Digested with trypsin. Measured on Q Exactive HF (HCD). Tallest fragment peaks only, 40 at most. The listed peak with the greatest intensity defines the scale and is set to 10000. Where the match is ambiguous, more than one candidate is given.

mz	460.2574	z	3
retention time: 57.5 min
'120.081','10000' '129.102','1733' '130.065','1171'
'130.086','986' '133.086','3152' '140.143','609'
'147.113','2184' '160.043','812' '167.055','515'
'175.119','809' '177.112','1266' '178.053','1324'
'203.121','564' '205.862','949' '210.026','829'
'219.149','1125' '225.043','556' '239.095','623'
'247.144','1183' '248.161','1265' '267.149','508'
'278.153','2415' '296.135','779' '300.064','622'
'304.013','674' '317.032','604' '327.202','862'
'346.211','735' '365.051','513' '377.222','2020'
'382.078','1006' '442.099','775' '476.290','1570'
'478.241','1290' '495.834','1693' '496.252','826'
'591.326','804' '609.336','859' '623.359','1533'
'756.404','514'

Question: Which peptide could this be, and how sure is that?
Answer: {"GTHLSLFFVVMK": 0.99}

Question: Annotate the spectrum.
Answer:
120.08	imm F
129.10	y1-H2O
130.09	y1-NH3
147.11	y1
219.15	int(FV-CO)
247.14	int(FV)
278.15	y2
296.14	b3
346.21	int(FVV)
377.22	y3
476.29	y4
478.24	b5-H2O
496.25	b5
591.33	b6-H2O
609.34	b6
623.36	y5
756.40	b7

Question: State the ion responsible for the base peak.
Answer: The peak at m/z 120.081 belongs to imm F, i.e. the immonium ion of phenylalanine.